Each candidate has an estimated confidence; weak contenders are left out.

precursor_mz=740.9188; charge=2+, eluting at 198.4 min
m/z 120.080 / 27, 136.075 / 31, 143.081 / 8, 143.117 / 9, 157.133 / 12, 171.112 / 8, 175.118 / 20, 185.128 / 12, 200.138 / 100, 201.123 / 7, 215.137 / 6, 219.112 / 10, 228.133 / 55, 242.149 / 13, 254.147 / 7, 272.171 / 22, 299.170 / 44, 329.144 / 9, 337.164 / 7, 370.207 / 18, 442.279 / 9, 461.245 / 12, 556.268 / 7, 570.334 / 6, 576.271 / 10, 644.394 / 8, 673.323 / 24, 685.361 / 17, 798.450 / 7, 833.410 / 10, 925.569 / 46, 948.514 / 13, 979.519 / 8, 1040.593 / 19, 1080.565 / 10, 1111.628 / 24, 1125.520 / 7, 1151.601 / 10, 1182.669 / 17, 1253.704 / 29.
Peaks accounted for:
y6 644.394
y9 925.569
y10 1040.593
y11 1111.628
y12 1182.669
y13 1253.704
b2 228.133
b3 299.170
b4 370.207
b6 556.268
b11 979.519
a2 200.138
AA internal 143.081
LA-CO internal 157.133
LA internal 185.128
AAAD internal 329.144
Candidate peptides:
1. (cam)-GLAAADPAIAALIEK [0.70]

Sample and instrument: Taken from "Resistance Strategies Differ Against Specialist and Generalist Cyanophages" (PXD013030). Recorded for this sample: organism: Synechococcus; treatment: cyanophage infection. Digestion was done with trypsin. Instrument: Q Exactive, HCD.